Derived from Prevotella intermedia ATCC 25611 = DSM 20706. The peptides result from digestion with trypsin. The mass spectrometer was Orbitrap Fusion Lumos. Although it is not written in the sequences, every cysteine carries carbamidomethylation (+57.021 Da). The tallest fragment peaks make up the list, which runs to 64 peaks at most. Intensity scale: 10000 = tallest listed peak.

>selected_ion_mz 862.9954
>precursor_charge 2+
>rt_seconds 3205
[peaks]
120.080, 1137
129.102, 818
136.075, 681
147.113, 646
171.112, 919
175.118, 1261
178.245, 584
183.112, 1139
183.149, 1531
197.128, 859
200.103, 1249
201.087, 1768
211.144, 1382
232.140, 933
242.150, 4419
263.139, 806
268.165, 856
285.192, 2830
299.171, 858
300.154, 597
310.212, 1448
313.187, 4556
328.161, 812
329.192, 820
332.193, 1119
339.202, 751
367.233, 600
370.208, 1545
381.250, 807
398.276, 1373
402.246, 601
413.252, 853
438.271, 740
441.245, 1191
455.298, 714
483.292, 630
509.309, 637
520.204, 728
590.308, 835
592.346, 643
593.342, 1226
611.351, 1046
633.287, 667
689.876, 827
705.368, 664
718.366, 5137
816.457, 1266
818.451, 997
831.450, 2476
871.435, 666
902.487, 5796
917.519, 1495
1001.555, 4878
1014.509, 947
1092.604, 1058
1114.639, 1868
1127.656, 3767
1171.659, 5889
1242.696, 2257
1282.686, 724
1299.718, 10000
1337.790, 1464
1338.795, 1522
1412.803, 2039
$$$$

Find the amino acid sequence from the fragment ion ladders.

The precursor ion at m/z 862.9954 carries charge 2+, so its neutral mass is 1723.976 Da.

y series, read from the C-terminus, beginning at water plus a proton (19.018):
y1 175.118: +156.100 = R
y2 232.140: +57.022 = G
y4 402.246: +170.106 = tentatively A + V, or G + L/I, order unknown
y6 590.308: +188.062 = tentatively G + M, or S + T, order unknown
y 718.366: +128.058 = tentatively Q, or A + G, order unknown
y 831.450: +113.084 = L/I
y 902.487: +71.037 = A
y 1001.555: +99.068 = V
y 1114.639: +113.084 = L/I
y 1171.659: +57.020 = G
y 1242.696: +71.037 = A
y 1299.718: +57.022 = G
y 1412.803: +113.085 = L/I
Intact peptide (MH+) less the final y ion: 312.18 = a gap that this step does not resolve

Take a proton (1.007) as the start and read the b series from the N-terminus:
b2 171.112: +170.105 = tentatively A + V, or G + L/I, order unknown
b3 242.150: +71.038 = A
b4 313.187: +71.037 = A
b6 483.292: +170.105 = tentatively A + V, or G + L/I, order unknown
b 611.351: +128.059 = tentatively Q, or A + G, order unknown

So far the sequence reads <gap 170.105>AALGAGLVAL<gap 128.058><gap 188.062><gap 170.106>GR, with masses in place of the unread parts. L stands for leucine or isoleucine, which have the same mass.

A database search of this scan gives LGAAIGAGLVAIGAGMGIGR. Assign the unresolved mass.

LG weighs 170.106, for the gap of 170.105.
GA weighs 128.059, for the gap of 128.058.
GM weighs 188.062, for the gap of 188.062.
GI weighs 170.106, for the gap of 170.106.
The peptide's calculated mass is 1723.977 Da.

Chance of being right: 99%
Identified fragments:
1299.718 → y15
1171.659 → y13
902.487 → y10
718.366 → y8
1001.555 → y11
313.187 → b4
242.150 → b3
285.192 → a4
831.450 → y9
1242.696 → y14
1412.803 → y16
1114.639 → y12
175.118 → y1
200.103 → int GAA
593.342 → b8-H2O
611.351 → b8
232.140 → y2
171.112 → b2
299.171 → int IGAG
590.308 → y6
1282.686 → y15-NH3
455.298 → a6
483.292 → b6
402.246 → y4